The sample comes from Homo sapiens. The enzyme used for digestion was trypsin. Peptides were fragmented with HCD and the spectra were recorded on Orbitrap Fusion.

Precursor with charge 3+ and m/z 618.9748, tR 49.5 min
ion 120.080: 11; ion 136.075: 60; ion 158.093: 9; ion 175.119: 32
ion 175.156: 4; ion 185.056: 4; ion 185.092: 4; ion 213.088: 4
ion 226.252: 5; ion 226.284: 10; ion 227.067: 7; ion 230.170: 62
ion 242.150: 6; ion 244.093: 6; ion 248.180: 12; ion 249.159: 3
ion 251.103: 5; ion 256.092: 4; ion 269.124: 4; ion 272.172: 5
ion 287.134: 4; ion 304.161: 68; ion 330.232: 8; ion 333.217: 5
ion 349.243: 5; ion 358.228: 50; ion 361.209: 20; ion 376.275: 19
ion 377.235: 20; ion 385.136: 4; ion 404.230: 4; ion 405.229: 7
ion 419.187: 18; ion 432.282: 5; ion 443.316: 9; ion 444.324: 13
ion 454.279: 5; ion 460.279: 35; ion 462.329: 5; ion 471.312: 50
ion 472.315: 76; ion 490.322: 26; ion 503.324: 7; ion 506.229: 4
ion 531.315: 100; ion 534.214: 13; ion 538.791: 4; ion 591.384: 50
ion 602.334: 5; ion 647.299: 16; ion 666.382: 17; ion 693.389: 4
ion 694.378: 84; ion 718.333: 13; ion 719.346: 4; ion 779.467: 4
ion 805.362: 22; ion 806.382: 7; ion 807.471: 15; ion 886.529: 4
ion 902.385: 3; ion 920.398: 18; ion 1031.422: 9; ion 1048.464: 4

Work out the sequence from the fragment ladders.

The 3+ precursor ion, m/z 618.9748, has neutral mass 1853.903 Da.

y series from the C-terminal end, starting value H2O + H+ (19.018):
y1 175.119: +156.101 = R
y2 304.161: +129.042 = E
y3 419.187: +115.026 = D
y4 534.214: +115.027 = D
y5 647.299: +113.085 = L/I
y6 718.333: +71.034 = A
y7 805.362: +87.029 = S
y8 920.398: +115.036 = D
Between the last y ion and the whole peptide (MH+): 934.51 = residues not identified by this step

b ladder as read from the N-terminus, with a proton (1.007) as the base:
b1 361.209: +360.202 = M with the terminal +229.16
b2 460.279: +99.070 = V
b3 531.315: +71.036 = A
b4 694.378: +163.063 = Y

b 694.378 plus y 920.398 differs from the neutral mass plus two protons by 241.14 = a gap that may be L/I + Q (this step gives no order)

That gives [TMT6plex]-MVAY<gap 241.14>DSALDDER; these steps do not settle the rest. Mass does not tell L from I, so L stands for either.

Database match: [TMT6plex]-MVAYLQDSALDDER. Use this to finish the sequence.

Gap 241.14 -> LQ (241.143)
Its calculated mass is 1853.903 Da, and the precursor gives 1853.903.

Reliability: 0.99
Marked peaks:
136.075 Imm-Y
158.093 y1-NH3
175.119 y1
230.170 cleaved tag
242.150 internal LQ
244.093 internal QD
287.134 y2-NH3
304.161 y2
333.217 a1
361.209 b1
419.187 y3
432.282 a2
460.279 b2
503.324 a3
531.315 b3
534.214 y4
647.299 y5
666.382 a4
694.378 b4
718.333 y6
805.362 y7
902.385 y8-H2O
920.398 y8
1031.422 y9-NH3